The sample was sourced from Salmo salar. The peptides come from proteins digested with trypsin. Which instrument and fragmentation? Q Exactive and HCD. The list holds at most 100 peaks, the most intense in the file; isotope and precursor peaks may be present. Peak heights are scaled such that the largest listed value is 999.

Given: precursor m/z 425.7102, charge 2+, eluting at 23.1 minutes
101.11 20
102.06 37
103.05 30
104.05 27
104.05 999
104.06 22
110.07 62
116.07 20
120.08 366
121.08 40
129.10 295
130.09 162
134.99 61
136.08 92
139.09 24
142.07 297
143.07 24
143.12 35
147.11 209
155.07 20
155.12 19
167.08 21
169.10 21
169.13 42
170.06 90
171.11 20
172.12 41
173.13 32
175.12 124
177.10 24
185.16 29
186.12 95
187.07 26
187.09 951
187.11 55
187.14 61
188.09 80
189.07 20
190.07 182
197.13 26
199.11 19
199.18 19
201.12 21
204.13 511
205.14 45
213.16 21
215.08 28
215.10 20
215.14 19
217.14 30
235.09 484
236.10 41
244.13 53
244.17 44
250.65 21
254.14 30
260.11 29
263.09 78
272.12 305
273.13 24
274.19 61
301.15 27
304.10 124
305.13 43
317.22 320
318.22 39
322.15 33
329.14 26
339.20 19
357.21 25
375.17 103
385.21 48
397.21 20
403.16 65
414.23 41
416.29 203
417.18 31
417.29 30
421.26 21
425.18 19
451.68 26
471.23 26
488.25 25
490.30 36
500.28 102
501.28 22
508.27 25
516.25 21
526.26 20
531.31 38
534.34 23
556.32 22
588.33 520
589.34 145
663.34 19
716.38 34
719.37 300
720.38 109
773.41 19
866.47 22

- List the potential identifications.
  MMGDVLGK 0.99

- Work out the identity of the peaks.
  147.11 [y(1)], 204.13 [y(2)], 317.22 [y(3)], 416.29 [y(4)], 531.31 [y(5)], 588.33 [y(6)], 719.37 [y(7)], 263.09 [b(2)], 129.10 [y(1)-H2O], 130.09 [y(1)-NH3], 186.12 [y(2)-H2O], 187.11 [y(2)-NH3], 235.09 [a(2)], 143.12 [internal-LG-CO], 171.11 [internal-LG], 185.16 [internal-VL-CO], 189.07 [internal-MG], 213.16 [internal-VL], 215.10 [internal-DV], 272.12 [internal-GDV], 304.10 [internal-MGD], 385.21 [internal-GDVL], 101.11 [imm. K], 104.05 [imm. M], 205.14 [y(2) M+1], 236.10 [a(2) M+1], 273.13 [internal-GDV M+1], 318.22 [y(3) M+1], 417.29 [y(4) M+1], 589.34 [y(6) M+1], 720.38 [y(7) M+1]

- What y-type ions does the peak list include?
  y1, y2, y3, y4, y5, y6 and y7.

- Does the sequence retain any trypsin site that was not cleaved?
  No missed sites.